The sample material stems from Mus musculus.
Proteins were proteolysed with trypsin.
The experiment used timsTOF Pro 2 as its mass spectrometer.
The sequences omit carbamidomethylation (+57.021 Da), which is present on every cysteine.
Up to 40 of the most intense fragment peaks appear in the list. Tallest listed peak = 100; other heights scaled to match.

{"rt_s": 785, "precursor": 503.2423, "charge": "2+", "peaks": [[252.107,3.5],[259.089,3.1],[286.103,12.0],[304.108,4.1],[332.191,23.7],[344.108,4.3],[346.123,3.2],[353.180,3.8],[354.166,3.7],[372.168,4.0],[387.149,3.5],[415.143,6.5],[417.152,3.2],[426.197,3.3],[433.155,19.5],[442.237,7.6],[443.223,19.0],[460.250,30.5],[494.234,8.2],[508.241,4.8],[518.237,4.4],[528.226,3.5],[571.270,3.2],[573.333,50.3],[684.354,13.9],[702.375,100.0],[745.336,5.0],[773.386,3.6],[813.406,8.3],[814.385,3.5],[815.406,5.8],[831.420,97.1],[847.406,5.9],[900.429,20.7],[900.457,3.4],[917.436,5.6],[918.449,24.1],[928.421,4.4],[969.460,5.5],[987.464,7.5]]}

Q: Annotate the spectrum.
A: y3 +ANK (332.19), y4 +Q (460.25), y5 +L (573.33), y6 +E (702.38), y7 +E (831.42), y8 +S (918.45), b4 (433.16), b7 +LQA (745.34), y4-H2O (442.24), y4-NH3 (443.22), y7-H2O (813.41), y7-NH3 (814.39), b3-H2O (286.10), b4-H2O (415.14), b5-H2O (528.23), p-H2O 2+ (494.23), int. EE (259.09), int. SEE (346.12)

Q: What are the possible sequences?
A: SSEELQANK
Confidence in the match: almost certain, 99%
Other contenders: nothing close

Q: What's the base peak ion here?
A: mz=702.375; ion=y6; description=the last 6 residues (ELQANK), charge 1+

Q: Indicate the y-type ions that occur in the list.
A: y3, y4, y5, y6, y7 and y8.

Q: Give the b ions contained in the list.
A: b4 and b7.

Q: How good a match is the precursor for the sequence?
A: Computed m/z 503.2460, giving -7.4 ppm error.